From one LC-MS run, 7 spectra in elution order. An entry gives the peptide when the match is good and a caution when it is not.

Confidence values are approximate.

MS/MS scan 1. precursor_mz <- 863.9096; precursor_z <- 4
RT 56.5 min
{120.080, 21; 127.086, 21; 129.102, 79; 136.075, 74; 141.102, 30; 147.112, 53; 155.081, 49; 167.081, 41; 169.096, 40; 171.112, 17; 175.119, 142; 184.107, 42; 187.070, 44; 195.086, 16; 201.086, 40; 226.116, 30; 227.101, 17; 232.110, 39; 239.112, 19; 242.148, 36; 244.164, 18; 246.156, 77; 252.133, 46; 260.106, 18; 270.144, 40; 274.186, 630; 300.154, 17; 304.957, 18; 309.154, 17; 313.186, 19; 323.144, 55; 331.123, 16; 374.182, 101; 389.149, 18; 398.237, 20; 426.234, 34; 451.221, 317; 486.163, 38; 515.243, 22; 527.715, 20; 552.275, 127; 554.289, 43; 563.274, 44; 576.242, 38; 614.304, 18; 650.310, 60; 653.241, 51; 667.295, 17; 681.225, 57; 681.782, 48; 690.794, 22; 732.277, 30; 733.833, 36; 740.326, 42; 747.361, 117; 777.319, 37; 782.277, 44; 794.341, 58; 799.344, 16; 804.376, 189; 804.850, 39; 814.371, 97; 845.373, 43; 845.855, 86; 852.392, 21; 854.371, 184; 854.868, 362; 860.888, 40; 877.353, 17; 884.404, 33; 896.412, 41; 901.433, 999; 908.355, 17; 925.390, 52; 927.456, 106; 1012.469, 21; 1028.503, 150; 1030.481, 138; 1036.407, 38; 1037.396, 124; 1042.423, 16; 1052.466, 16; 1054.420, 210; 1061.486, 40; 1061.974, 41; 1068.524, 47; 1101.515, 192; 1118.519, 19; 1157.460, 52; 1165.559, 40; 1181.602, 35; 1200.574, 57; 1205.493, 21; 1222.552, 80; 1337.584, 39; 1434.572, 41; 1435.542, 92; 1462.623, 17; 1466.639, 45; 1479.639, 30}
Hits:
1. QGHPSTGEMEP(+15.99)ATGVQLAGSGELVAEPGPSSTEAR at M+2 (confidence 0.90)
Molecular formula: C142H228N42O56S
Explained intensity: 48%
Protein match: Scm polycomb group protein like 2 (Scml2, B1AVB2)
Observed mass: 3451.609 Da (M+2 peak)
Peak assignments: 127.086 is int PG-28; 155.081 is int PG; 171.112 is int VA; 175.119 is y(1); 187.070 is int GE; 195.086 is int GH; 201.086 is int AE; 227.101 is int EP; 242.148 is int QL; 246.156 is y(2); 252.133 is int PGP; 300.154 is int GEL; 313.186 is int QLA; 323.144 is b(3); 331.123 is int GSGE; 374.182 is y(7)^2+; 398.237 is int GVQL; 451.221 is y(9)^2+; 527.715 is b(10)^2+; 563.274 is y(5); 650.310 is y(6); 747.361 is y(7); 777.319 is b(8)-17; 794.341 is b(8); 804.376 is y(8); 884.404 is y(9)-17; 901.433 is y(9); 908.355 is b(9)-17; 925.390 is b(9); 1012.469 is y(10)-18; 1030.481 is y(10); 1036.407 is b(10)-18; 1037.396 is b(10)-17; 1054.420 is b(10); 1101.515 is y(11); 1200.574 is y(12)

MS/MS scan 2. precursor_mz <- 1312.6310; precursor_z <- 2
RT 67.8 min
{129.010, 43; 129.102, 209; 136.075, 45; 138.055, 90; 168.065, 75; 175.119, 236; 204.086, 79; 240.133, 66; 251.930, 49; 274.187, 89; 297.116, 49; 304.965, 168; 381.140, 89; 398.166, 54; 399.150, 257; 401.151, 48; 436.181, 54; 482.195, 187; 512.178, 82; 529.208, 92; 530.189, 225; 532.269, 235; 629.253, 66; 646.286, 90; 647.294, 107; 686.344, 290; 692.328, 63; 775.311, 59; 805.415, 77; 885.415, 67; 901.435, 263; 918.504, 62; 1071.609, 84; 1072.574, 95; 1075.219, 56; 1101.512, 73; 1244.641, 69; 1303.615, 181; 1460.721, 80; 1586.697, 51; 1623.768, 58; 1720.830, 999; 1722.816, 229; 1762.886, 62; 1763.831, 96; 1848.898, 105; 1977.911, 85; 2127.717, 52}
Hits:
1. QGETMVEKPYSEATAQLIDEEVR at M+1 (confidence 0.99)
Molecular formula: C111H179N29O42S
Explained intensity: 54%
Protein match: Mitochondrial inner membrane m-AAA protease component AFG3L1 (Afg3l1, Q920A7)
Observed mass: 2623.247 Da (M+1 peak)
Peak assignments: 136.075 is imm Y; 175.119 is y(1); 274.187 is y(2); 297.116 is b(3)-18; 398.166 is b(4)-18; 399.150 is b(4)-17; 529.208 is b(5)-18; 530.189 is b(5)-17; 532.269 is y(4); 629.253 is b(6)-17; 646.286 is b(6); 647.294 is y(5); 775.311 is b(7); 885.415 is b(8)-18; 1072.574 is y(9); 1244.641 is y(11); 1303.615 is precursor-17^2+; 1460.721 is y(13); 1623.768 is y(14); 1720.830 is y(15); 1848.898 is y(16)

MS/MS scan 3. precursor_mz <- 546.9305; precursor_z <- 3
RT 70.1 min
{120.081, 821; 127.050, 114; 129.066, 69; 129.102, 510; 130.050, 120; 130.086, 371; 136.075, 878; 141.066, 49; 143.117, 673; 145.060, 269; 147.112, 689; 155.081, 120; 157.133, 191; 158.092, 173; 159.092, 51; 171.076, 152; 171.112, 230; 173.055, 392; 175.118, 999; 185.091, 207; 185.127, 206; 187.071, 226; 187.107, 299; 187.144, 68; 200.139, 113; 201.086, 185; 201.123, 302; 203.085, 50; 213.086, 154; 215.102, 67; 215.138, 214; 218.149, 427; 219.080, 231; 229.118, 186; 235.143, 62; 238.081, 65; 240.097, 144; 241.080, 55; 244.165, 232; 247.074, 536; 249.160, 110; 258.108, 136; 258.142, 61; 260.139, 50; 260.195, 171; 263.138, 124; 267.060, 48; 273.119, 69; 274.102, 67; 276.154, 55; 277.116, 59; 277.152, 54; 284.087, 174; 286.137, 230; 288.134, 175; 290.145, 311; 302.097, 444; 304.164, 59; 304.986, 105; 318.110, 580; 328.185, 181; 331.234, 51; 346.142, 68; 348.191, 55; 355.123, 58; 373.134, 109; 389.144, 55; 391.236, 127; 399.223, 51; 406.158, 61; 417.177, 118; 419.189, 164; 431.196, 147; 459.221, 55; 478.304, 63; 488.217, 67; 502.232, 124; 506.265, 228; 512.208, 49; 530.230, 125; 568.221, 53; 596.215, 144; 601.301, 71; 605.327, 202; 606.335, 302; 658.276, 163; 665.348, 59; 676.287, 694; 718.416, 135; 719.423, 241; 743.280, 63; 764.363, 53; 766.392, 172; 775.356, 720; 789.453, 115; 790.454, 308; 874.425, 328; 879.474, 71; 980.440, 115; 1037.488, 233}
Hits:
1. AVDMALYVVEQEDR at M+1 (confidence 0.99)
Molecular formula: C70H112N18O25S
Explained intensity: 37%
Protein match: Lysophosphatidic acid phosphatase type 6 (Acp6, Q8BP40)
Observed mass: 1637.770 Da (M+1 peak)
Peak assignments: 136.075 is imm Y; 143.117 is a(2); 158.092 is y(1)-17; 171.112 is b(2); 175.118 is y(1); 258.142 is a(3); 273.119 is y(2)-17; 286.137 is b(3); 290.145 is y(2); 318.110 is int DMA; 328.185 is int VVE; 346.142 is int VDM; 348.191 is int ALY; 355.123 is int QED-18; 373.134 is int QED; 417.177 is b(4); 419.189 is y(3); 431.196 is int DMAL; 488.217 is b(5); 601.301 is b(6); 658.276 is y(5)-18; 676.287 is y(5); 764.363 is b(7); 775.356 is y(6); 874.425 is y(7); 1037.488 is y(8)

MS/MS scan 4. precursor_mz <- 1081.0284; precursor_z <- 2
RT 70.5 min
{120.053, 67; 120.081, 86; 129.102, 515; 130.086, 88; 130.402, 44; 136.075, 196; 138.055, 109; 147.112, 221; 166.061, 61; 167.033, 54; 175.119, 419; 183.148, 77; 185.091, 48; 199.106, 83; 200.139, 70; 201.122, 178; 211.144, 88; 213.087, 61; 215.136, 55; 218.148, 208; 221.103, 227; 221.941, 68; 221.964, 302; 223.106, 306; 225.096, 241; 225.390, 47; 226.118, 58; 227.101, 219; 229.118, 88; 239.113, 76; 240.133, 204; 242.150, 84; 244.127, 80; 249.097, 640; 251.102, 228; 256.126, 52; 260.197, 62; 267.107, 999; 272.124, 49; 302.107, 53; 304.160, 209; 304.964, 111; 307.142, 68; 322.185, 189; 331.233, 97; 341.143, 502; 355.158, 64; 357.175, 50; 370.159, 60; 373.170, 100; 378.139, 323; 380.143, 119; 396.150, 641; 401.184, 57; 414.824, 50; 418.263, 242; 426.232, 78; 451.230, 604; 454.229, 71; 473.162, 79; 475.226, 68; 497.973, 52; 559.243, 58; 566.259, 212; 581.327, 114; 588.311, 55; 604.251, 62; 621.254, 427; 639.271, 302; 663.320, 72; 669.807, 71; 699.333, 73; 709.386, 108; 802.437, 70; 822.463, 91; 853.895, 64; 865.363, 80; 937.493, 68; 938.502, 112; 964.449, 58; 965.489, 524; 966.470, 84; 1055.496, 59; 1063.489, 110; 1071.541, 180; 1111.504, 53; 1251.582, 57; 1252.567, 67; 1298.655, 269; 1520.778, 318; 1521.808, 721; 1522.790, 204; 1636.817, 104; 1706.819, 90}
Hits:
1. EHEKDPEMLIDLQYSLAK at M+2 (confidence 0.90)
Molecular formula: C95H151N23O32S
Explained intensity: 39%
Protein match: Dedicator of cytokinesis protein 11 (Dock11, A2AF47)
Observed mass: 2160.042 Da (M+2 peak)
Peak assignments: 129.102 is y(1)-18; 130.086 is y(1)-17; 136.075 is imm Y; 147.112 is y(1); 200.139 is y(2)-18; 201.122 is y(2)-17; 218.148 is y(2); 239.113 is a(2); 249.097 is b(2)-18; 267.107 is b(2); 331.233 is y(3); 355.158 is int EKD-18; 357.175 is int DLQ; 373.170 is int EKD; 378.139 is b(3)-18; 396.150 is b(3); 418.263 is y(4); 581.327 is y(5); 621.254 is b(5)-18; 639.271 is b(5); 699.333 is int PEMLID; 709.386 is y(6); 822.463 is y(7); 865.363 is b(7); 937.493 is y(8); 938.502 is y(8) isotope

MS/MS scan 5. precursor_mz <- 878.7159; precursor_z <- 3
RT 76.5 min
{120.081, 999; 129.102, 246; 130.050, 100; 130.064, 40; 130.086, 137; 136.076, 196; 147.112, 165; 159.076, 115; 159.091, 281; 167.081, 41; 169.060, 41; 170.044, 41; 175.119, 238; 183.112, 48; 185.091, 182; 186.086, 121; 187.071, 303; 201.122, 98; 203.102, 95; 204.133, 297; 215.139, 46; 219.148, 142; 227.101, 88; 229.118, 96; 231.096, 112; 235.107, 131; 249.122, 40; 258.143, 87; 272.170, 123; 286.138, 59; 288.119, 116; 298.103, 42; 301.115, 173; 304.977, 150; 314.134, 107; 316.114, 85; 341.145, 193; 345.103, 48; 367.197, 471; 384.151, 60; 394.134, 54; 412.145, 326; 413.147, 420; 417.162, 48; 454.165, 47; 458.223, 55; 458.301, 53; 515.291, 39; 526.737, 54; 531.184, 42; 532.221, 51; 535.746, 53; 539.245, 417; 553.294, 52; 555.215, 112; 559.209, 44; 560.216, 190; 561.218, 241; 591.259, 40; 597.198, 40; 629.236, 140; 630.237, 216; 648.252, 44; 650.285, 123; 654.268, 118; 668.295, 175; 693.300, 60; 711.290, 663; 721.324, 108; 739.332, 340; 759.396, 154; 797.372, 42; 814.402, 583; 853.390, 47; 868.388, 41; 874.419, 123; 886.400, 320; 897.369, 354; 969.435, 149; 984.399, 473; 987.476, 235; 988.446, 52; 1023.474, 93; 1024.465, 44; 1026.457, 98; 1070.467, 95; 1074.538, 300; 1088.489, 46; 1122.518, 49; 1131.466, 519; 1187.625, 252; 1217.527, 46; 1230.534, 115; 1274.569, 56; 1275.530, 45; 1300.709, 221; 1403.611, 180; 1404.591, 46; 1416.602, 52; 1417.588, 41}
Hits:
1. GSDGHTLAFTTEGEVFSWGDGDYGK at M+1 (confidence 0.99)
Molecular formula: C116H161N29O42
Explained intensity: 59%
Protein match: HECT-type E3 ubiquitin transferase (Herc1, E9PZP8)
Observed mass: 2633.126 Da (M+1 peak)
Peak assignments: 120.081 is imm F; 129.102 is y(1)-18; 130.086 is y(1)-17; 136.076 is imm Y; 147.112 is y(1); 159.076 is int EG-28; 159.091 is imm W; 169.060 is int EG-18; 185.091 is int TT-18; 187.071 is int EG; 201.122 is int EV-28; 203.102 is int TT; 204.133 is y(2); 215.139 is int TL; 229.118 is int EV; 231.096 is int TE; 235.107 is int FS; 249.122 is int FT; 286.138 is int GEV; 288.119 is int TEG; 298.103 is int EGE-18; 316.114 is int EGE; 345.103 is int GDGD; 367.197 is y(3); 417.162 is int TEGE; 454.165 is b(5); 535.746 is b(11)-18^2+; 539.245 is y(5); 555.215 is b(6); 650.285 is b(7)-18; 654.268 is y(6); 668.295 is b(7); 693.300 is b(14)-18^2+; 711.290 is y(7); 721.324 is b(8)-18; 739.332 is b(8); 868.388 is b(9)-18; 886.400 is b(9); 897.369 is y(8); 969.435 is b(10)-18; 984.399 is y(9); 1088.489 is b(11); 1131.466 is y(10); 1217.527 is b(12); 1230.534 is y(11); 1274.569 is b(13); 1403.611 is b(14); 1416.602 is y(13)

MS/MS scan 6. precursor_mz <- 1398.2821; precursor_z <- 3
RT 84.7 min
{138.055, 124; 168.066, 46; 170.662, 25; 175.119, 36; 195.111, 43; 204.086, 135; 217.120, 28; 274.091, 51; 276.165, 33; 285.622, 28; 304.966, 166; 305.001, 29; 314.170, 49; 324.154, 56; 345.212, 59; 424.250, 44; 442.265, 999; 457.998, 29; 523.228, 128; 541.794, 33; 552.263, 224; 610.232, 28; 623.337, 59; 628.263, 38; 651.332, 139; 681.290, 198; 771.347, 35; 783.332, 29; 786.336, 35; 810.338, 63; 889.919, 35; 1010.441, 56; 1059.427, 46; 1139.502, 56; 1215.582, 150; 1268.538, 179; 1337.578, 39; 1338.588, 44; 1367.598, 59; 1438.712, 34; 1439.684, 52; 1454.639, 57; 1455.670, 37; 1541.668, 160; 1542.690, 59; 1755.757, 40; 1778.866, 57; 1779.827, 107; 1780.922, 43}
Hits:
1. ETSSDN(+0.98)GNASLPDAENTPAEFSSLTLSSVEESLEGTSC(+57.02)TR at M+2 (confidence 0.50)
2. ETSSDNGNASLPDAENTPAEFSSLTLSSVEESLEGTSC(+57.02)TR at M+3 (confidence 0.25)
3. ETSSDNGN(+0.98)ASLPDAENTPAEFSSLTLSSVEESLEGTSC(+57.02)TR at M+2 (confidence 0.10)
Protein match: Lipopolysaccharide-responsive and beige-like anchor protein (Lrba, Q9ESE1)
Observed mass: 4191.824 Da (M+2 peak)
Peak assignments (best match): 175.119 is y(1); 276.165 is y(2); 523.228 is y(4); 681.290 is y(6); 771.347 is y(14)^2+; 810.338 is y(7); 1010.441 is y(9); 1059.427 is b(11)-18; 1139.502 is y(10); 1268.538 is y(11); 1367.598 is y(12); 1454.639 is y(13); 1541.668 is y(14)

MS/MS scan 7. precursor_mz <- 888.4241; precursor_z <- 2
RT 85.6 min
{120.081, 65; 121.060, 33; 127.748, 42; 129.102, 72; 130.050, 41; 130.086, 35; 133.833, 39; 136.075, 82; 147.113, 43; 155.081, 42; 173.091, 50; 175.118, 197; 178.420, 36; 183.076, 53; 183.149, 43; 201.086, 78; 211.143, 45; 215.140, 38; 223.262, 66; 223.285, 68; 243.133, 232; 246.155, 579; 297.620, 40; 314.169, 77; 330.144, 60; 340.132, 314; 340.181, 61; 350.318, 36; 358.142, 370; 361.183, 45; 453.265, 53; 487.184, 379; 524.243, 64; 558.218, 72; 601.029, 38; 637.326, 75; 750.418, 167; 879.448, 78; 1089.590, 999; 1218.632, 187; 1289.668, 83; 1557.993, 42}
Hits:
1. C(+39.99)TIEAEPLEIIYDAR (confidence 0.70)
Observed mass: 1774.834 Da
Peak assignments: 136.075 is imm Y; 173.091 is int EA-28; 175.118 is y(1); 183.076 is int EA-18; 183.149 is int PL-28; 201.086 is int EA; 211.143 is int PL; 215.140 is int TI; 243.133 is int IE; 246.155 is y(2); 314.169 is int IEA; 330.144 is a(3); 340.132 is b(3)-18; 358.142 is b(3); 361.183 is y(3); 487.184 is b(4); 524.243 is y(4); 558.218 is b(5); 637.326 is y(5); 750.418 is y(6); 879.448 is y(7); 1089.590 is y(9); 1218.632 is y(10); 1289.668 is y(11)

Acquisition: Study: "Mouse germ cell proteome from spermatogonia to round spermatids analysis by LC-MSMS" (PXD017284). Derived from Mus musculus. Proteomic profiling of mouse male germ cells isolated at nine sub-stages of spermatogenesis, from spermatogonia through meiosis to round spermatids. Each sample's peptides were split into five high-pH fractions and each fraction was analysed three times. The sample: material: male germ cells; fraction: fraction 1. Digested with trypsin. Fragmentation was carried out by HCD, with Q Exactive HF as the instrument.